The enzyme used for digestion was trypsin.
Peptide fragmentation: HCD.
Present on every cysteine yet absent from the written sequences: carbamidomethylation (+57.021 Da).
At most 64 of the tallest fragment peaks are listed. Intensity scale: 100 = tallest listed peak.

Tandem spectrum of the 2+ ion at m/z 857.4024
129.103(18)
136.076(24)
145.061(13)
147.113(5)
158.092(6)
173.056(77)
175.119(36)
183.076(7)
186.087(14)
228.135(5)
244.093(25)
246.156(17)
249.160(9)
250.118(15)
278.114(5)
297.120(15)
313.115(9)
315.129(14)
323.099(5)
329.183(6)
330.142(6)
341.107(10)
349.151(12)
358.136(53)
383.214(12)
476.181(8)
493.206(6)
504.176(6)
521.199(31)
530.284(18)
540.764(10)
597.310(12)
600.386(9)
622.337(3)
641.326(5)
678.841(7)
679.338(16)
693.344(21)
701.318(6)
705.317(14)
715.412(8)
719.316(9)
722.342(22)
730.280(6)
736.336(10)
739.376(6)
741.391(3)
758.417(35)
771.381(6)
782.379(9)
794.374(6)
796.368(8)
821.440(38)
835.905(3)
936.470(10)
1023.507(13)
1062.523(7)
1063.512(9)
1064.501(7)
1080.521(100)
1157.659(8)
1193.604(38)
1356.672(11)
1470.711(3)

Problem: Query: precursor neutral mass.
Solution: 1712.790 Da, obtained as 2 × (m/z − 1.00728).

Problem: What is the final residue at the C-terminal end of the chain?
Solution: R, that is, arginine.

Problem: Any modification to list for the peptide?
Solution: Yes, report carbamylation on the N-terminus.

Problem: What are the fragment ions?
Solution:
- 175.12: y1
- 246.16: y2
- 383.21: y3
- 530.28: y4
- 693.34: y5
- 821.44: y6
- 936.47: y7
- 1023.51: y8
- 1080.52: y9
- 540.76: y9²⁺
- 1193.60: y10
- 597.31: y10²⁺
- 1356.67: y11
- 678.84: y11²⁺
- 1470.71: y12
- 771.38: y13²⁺
- 173.06: b1
- 244.09: b2
- 358.14: b3
- 521.20: b4
- 158.09: y1-NH3
- 1062.52: y9-H2O
- 341.11: b3-NH3
- 504.18: b4-NH3
- 145.06: a1
- 330.14: a3
- 493.21: a4
- 186.09: internal-AN
- 250.12: internal-NY-CO
- 278.11: internal-NY
- 349.15: internal-ANY
- 136.08: immonium Y

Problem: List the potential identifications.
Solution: [Carbamyl]-EANYIGSDKYFHAR
How sure: 0.99

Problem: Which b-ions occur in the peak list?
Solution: b1, b2, b3 and b4.

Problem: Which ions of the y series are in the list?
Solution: y1, y2, y3, y4, y5, y6, y7, y8, y9, y10, y11, y12 and y13.

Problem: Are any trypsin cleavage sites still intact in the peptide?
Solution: After K9; 1 in total.

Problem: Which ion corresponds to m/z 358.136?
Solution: The identity of the m/z 358.136 peak is b3: the first 3 residues (EAN), charge 1+.